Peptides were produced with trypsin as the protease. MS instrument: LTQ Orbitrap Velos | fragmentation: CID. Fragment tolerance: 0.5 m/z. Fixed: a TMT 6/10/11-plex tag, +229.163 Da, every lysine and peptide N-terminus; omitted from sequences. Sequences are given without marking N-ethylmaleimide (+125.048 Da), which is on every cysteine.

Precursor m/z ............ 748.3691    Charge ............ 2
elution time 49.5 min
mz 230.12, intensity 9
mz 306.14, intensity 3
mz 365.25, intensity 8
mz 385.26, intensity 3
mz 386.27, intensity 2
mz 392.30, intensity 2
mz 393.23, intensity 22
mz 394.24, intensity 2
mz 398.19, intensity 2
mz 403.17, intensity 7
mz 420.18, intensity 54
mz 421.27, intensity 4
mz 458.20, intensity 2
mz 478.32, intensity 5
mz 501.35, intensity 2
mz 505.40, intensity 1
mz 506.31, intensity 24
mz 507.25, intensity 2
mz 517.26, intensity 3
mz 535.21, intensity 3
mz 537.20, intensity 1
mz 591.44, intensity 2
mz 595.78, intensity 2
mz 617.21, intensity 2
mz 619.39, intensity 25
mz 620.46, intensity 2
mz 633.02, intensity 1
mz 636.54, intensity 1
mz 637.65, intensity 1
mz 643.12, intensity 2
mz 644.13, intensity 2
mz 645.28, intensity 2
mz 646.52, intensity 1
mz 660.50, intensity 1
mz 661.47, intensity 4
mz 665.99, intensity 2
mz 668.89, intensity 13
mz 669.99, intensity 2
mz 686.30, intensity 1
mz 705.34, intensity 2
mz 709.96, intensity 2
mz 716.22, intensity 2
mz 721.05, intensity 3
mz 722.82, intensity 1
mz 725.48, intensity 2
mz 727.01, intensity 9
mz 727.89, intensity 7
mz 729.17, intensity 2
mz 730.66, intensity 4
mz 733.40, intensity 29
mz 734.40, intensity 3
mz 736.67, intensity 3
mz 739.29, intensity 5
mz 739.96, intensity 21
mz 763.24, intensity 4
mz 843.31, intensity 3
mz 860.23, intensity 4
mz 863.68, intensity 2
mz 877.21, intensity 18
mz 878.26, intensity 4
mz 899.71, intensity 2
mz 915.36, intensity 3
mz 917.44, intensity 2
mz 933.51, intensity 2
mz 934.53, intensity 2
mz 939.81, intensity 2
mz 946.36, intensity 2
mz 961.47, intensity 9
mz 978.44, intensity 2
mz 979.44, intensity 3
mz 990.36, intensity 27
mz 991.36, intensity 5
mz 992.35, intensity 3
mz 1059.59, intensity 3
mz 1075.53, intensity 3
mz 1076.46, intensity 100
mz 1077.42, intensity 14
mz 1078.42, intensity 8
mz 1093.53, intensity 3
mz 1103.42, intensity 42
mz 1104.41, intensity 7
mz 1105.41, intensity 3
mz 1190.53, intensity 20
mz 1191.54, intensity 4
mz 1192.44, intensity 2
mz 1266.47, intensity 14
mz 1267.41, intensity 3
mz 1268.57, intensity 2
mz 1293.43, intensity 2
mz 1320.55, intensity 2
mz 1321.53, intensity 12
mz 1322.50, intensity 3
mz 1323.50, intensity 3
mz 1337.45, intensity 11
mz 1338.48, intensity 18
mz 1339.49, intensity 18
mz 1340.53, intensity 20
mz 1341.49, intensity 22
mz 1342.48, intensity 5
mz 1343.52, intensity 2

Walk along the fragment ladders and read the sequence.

The precursor's neutral mass is 1494.724 Da, given m/z 748.3691 and charge 2+.

y series, read from the C-terminus, starting from water plus a proton (19.018):
y2 306.14: +287.12 = possibly M + R, or T + W (order not shown)
y3 420.18: +114.04 = N
y4 535.21: +115.03 = D
y5 763.24: +228.03 = C(+125.05)
y6 877.21: +113.97 = N
y7 990.36: +113.15 = L/I
y8 1103.42: +113.06 = L/I
The gap from the last y ion to the whole peptide (MH+) is 392.31, which corresponds to Y with the terminal +229.16

The b ions, taken from the N-terminus, build up from a proton (1.007):
b1 393.23: +392.22 = Y with the terminal +229.16
b2 506.31: +113.08 = L/I
b3 619.39: +113.08 = L/I
b4 733.40: +114.01 = N
b5 961.47: +228.07 = C(+125.05)
b6 1076.46: +114.99 = D
b7 1190.53: +114.07 = N
b8 1321.53: +131.00 = M
The whole peptide (MH+ - H2O) lies 156.19 above the last b ion, matching R

Result: YLLNCDNMR, 1494.716 Da (calculated). The masses do not tell L from I, so that choice is not read from the ladders.

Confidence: secure
Ions assigned: 306.14 is y2 | 365.25 is a1 | 393.23 is b1 | 394.24 is b1 M+1 | 403.17 is y3-NH3 | 420.18 is y3 | 421.27 is y3 M+1 | 478.32 is a2 | 506.31 is b2 | 507.25 is b2 M+1 | 517.26 is y4-H2O | 535.21 is y4 | 591.44 is a3 | 619.39 is b3 | 620.46 is b3 M+1 | 733.40 is b4 | 734.40 is b4 M+1 | 739.29 is precursor-H2O++ | 763.24 is y5 | 860.23 is y6-NH3 | 877.21 is y6 | 878.26 is y6 M+1 | 933.51 is a5 | 961.47 is b5 | 990.36 is y7 | 991.36 is y7 M+1 | 1059.59 is b6-NH3 | 1076.46 is b6 | 1077.42 is b6 M+1 | 1103.42 is y8 | 1104.41 is y8 M+1 | 1190.53 is b7 | 1191.54 is b7 M+1 | 1321.53 is b8 | 1322.50 is b8 M+1